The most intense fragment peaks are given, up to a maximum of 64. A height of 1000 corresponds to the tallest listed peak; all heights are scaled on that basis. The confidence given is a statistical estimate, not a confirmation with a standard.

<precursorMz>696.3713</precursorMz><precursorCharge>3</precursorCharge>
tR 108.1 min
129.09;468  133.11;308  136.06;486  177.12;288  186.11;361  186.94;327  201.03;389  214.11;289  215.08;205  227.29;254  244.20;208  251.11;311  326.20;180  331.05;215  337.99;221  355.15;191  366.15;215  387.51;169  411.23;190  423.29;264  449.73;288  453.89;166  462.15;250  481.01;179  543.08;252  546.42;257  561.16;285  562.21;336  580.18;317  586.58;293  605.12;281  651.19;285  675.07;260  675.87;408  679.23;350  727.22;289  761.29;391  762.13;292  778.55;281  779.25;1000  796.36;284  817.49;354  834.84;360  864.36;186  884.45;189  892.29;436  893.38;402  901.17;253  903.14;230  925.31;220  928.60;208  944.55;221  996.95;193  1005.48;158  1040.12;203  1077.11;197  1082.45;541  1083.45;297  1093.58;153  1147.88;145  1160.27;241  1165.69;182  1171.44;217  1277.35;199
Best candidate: DIHTLAQLISAYSLVDAEK - 99%
Modifications: none
Elemental formula: C93H151N23O31
Calculated mass: 2086.0946 Da
Error: -1.2 ppm
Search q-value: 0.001
Protein: Signal recognition particle subunit SRP72 (srp72.S, Q6GNA6)
Location: 481-499
Peak assignments: y1-H2O 129.09, Y immonium 136.06, a2 201.03, b6++ 326.20, a3 or y6++ 337.99, b3 366.15, y4 462.15, y5 561.16, b5-H2O 562.21, b5 580.18, b6 651.19, y7 761.29, b7 779.25, a8 864.36, b8 892.29, b9 1005.48, y10 1082.45, y10 isotope 1083.45

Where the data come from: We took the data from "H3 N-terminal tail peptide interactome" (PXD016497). organism=Xenopus laevis. The sample: material: egg extract; extract: biotinylated H3.3 N-terminal tail peptide pull-down, streptavidin beads. The digesting enzyme was trypsin. Instrument: Orbitrap Fusion, HCD. Fragment tolerance: 0.5 m/z.